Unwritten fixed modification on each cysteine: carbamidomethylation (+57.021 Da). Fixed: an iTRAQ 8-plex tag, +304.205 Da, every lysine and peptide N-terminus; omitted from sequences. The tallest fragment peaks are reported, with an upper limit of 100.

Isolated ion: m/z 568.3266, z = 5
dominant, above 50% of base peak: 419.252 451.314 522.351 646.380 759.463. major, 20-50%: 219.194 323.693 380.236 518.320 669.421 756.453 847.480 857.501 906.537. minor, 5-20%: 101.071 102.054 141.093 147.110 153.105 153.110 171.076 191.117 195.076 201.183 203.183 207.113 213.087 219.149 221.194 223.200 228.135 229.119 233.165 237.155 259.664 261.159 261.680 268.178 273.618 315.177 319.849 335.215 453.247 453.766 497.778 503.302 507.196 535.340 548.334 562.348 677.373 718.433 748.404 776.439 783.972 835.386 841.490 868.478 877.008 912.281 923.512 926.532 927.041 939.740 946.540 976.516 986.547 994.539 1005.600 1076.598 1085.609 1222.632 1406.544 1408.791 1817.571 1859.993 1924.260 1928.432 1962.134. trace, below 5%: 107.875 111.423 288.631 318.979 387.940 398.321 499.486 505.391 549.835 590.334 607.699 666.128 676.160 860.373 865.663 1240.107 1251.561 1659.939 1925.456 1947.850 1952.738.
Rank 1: NVQIFVEKDAVETSFAK (prob. 99%)
PTMs: only the fixed ones
Formula: C108[13C]21H209N30[15N]3O37
Precursor error: -4.8 ppm
Matched intensity: 59%
Bond coverage: 15 of 16
Precursor neutral mass: 2836.597 Da
Order taken from the database: E7-K8
Peak identities:
451.31,y1
522.35,y2
261.68,y2++
669.42,y3
335.22,y3++
756.45,y4
857.50,y5
986.55,y6
1085.61,y7
419.25,b1
518.32,b2
646.38,b3
759.46,b4
906.54,b5
1005.60,b6
783.97,b8++
841.49,b9++
877.01,b10++
926.53,b11++
1076.60,b14-NH3++
946.54,prec+++
228.14,internal VQ
229.12,internal VE
233.17,internal IF-CO
261.16,internal IF
548.33,internal KD
562.35,internal EK
677.37,internal EKD
718.43,internal KDAV
748.40,internal EKDA
776.44,internal VEKD
101.07,imm(Q)
102.05,imm(E)
927.04,b11++ iso1

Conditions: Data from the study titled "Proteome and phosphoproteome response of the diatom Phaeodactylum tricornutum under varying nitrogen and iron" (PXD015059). The sample is from Phaeodactylum tricornutum. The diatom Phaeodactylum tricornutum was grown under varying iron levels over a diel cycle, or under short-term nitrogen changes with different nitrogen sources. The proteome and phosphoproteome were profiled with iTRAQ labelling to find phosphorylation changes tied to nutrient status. The sample: material: cells; fraction: fraction 2. The mass spectrometer was LTQ Orbitrap Velos.